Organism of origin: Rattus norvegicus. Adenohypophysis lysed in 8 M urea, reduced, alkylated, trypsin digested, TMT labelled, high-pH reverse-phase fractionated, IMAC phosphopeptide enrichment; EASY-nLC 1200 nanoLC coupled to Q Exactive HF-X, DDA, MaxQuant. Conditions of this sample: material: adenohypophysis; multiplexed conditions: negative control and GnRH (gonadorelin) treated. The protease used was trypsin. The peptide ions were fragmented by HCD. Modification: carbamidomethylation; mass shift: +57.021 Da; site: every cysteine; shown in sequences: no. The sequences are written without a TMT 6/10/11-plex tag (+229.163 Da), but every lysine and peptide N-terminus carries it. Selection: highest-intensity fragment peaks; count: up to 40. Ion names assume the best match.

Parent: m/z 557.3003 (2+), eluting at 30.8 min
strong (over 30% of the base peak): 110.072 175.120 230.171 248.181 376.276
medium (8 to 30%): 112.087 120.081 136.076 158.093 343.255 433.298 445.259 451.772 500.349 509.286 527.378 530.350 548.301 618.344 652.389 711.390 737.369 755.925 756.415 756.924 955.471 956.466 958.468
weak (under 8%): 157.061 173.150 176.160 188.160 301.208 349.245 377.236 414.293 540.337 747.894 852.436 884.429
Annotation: imm R-NH3 112.087, imm F 120.081, y1-NH3 158.093, y1 175.120, whole tag 230.171, a1 349.245, b1 377.236, precursor-H2O++ 548.301, b4 618.344, y7 737.369, b6 852.436
Ranked matches:
- FGPSFSSR	strong, 90%
- FFGPSSSR	very weak, 5%
More than one peptide fits the precursor and some of the fragments.
Elemental formula: C48[13C]4H77N12[15N]O14 | Backbone bonds with an ion: 4 of 7 | Species: Rattus norvegicus | Order taken from the database: G2-S4, F5-S6